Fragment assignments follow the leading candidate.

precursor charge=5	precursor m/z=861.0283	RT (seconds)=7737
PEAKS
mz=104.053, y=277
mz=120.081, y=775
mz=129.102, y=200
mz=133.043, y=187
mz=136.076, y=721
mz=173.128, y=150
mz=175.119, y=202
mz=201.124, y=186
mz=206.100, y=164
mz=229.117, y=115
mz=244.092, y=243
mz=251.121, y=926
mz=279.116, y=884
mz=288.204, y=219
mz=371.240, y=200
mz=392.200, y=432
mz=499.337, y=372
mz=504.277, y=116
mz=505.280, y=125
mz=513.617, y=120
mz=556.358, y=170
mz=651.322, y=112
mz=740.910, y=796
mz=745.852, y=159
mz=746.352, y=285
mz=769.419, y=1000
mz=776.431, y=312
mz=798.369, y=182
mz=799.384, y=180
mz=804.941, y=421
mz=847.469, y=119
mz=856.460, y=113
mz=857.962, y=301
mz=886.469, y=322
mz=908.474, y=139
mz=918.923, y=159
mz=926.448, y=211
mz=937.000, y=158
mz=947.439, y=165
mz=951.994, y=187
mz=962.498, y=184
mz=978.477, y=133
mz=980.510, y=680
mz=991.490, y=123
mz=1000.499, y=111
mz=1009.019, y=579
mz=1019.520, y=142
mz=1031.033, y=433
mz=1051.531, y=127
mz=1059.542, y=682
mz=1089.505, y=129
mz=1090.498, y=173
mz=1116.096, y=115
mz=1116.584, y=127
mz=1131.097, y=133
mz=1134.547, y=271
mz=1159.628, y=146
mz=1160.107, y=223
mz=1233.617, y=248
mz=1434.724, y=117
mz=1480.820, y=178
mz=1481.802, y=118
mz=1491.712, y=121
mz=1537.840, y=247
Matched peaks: 769.419 -> y13^2+, 251.121 -> a2, 279.116 -> b2, 120.081 -> F immonium, 136.076 -> Y immonium, 1059.542 -> y19^2+, 980.510 -> y17^2+, 1009.019 -> y18^2+, 392.200 -> b3, 804.941 -> y14^2+, 886.469 -> y15^2+, 104.053 -> M immonium, 1134.547 -> b10, 1233.617 -> b11, 1537.840 -> y13, 244.092 -> internal NE, 175.119 -> y1, 371.240 -> y3, 133.043 -> C(cam) immonium, 201.124 -> internal SL, 962.498 -> b8, 556.358 -> y4, 918.923 -> b16^2+, 937.000 -> y16^2+, 173.128 -> internal SL-CO, 1019.520 -> b9, 505.280 -> b4, 847.469 -> b7, 1116.096 -> y20^2+, 229.117 -> internal ID, 1000.499 -> y18-NH3^2+
Sequence: MFIIDKVDGDVC(+57.02)SLNEFSITGSTYAPEGEVLKNDK(+57.02)PVR
Assignment confidence: outside chance
Other contenders: MFIIDKVDGDVC(+57.02)SLNEFSITGSTYAPEGEVLK(+57.02)NDKPVR [outside chance]

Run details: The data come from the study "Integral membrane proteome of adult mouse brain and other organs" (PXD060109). The material is from Mus musculus. Experimental condition: genotype: wild type; material: skeletal muscle; extract: integral membrane fraction (carbonate-extracted); time: adult. Digestion: trypsin.